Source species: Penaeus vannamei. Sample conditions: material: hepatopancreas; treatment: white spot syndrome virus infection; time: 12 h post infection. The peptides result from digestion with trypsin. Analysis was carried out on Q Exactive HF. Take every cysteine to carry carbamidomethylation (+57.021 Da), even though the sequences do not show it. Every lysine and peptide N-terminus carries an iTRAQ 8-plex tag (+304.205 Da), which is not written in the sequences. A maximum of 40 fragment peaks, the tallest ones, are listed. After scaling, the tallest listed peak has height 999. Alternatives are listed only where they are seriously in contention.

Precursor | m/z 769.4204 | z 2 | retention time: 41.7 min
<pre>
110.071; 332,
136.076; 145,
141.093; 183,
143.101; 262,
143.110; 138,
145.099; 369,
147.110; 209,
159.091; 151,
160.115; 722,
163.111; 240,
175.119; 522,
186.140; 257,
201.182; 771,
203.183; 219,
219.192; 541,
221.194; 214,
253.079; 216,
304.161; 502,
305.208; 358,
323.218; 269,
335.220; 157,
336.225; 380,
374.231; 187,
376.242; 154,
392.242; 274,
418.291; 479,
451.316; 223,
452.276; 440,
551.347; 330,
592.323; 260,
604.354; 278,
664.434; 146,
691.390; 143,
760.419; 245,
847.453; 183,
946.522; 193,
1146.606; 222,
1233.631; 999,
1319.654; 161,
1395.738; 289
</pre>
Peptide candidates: {"SAEVSTILEER": "99%"}
Mods: only the fixed ones; Formula: C58[13C]7H112N17[15N]O24; Error: -2.6 ppm; Cleavages seen: 6 of 10; Neutral mass: 1536.826 Da; Peptide ends: one end was not made by the enzyme; Residues whose order the peaks leave open: A2-E3, T6-E9
Peak assignments: y1 175.119, y2 304.161, b1 392.242, b3 592.323, b4 691.390, y6 760.419, y7 847.453, y8 946.522, y10 1146.606